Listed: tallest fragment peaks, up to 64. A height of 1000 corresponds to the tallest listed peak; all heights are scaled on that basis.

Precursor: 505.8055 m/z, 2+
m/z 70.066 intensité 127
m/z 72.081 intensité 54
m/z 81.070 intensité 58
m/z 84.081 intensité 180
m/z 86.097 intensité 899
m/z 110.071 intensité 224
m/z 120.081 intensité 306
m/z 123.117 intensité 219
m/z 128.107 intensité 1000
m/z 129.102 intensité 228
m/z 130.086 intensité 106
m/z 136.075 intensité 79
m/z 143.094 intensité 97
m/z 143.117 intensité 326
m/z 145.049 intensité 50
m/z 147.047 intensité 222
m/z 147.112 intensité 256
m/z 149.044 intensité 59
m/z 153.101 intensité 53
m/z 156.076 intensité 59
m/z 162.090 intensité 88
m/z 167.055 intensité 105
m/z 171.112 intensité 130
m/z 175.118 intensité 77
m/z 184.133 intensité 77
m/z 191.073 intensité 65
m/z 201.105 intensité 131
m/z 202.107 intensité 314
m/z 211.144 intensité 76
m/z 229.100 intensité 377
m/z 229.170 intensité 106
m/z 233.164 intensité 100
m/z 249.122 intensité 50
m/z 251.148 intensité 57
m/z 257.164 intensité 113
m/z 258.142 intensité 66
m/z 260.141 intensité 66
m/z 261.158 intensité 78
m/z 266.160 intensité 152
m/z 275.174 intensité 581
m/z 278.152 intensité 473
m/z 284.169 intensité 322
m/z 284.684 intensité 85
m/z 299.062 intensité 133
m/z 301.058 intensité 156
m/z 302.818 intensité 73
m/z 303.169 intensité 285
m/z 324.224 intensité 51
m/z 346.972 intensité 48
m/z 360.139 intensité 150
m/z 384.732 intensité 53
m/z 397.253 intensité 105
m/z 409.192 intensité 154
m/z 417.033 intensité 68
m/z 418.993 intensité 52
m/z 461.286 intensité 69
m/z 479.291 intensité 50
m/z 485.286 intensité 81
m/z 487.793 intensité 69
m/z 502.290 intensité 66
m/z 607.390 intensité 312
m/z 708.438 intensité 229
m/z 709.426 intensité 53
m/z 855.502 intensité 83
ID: (+42.01)-IFTPLLHK
How sure: 80%
Explained peaks: y1 (147.112) | y2 (284.169) | y3 (397.253) | y5 (607.390) | y6 (708.438) | y7 (855.502) | b2 (303.169) | y1-H2O (129.102) | y1-NH3 (130.086) | y2-H2O (266.160) | b6-H2O (709.426) | a1 (128.107) | a2 (275.174) | int. PL (211.144) | int. FT (249.122) | int. LH (251.148) | int. PLLH (461.286) | Imm-P (70.066) | Imm-K-NH3 (84.081) | Imm-L/I (86.097) | Imm-H (110.071) | Imm-F (120.081)

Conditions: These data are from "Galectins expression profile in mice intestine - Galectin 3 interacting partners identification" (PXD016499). The biological source of the sample is Mus musculus. Sample conditions: strain: C57BL/6; material: jejunum enterocytes. Cleavage enzyme: trypsin. Ion dissociation was performed by HCD.